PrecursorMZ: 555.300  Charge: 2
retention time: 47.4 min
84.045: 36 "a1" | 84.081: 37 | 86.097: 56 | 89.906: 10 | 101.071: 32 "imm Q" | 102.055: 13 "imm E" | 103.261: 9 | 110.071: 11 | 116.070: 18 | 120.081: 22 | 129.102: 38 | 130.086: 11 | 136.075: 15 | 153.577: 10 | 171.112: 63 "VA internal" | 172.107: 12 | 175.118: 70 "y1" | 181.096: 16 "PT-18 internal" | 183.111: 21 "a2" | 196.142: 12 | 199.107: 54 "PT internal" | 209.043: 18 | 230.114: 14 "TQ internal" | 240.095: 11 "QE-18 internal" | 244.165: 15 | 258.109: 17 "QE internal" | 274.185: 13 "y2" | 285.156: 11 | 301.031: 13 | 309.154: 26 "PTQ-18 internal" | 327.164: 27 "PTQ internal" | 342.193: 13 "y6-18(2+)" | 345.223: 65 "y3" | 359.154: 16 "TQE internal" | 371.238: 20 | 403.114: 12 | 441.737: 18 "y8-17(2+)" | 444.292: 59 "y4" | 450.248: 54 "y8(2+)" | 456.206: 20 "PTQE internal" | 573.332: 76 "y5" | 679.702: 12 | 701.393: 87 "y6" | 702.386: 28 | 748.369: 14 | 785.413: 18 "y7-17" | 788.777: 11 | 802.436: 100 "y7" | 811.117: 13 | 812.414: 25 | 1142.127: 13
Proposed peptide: (pyro)-QVPTQEVAVR (prob. 99%)
PTMs: cyclisation to pyroglutamate on the N-terminus | Formula: C48H80N14O16 | Calculated mass: 1108.5877 Da | Matched intensity: 67% | Bond coverage: 8 of 9 | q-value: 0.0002 | Taxon: Nitrospira moscoviensis | Stretches of unproven order: Q1-V2

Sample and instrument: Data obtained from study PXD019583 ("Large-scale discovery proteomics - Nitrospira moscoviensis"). The sample was sourced from Nitrospira moscoviensis. For digestion, trypsin was used. Acquisition instrument: Q Exactive.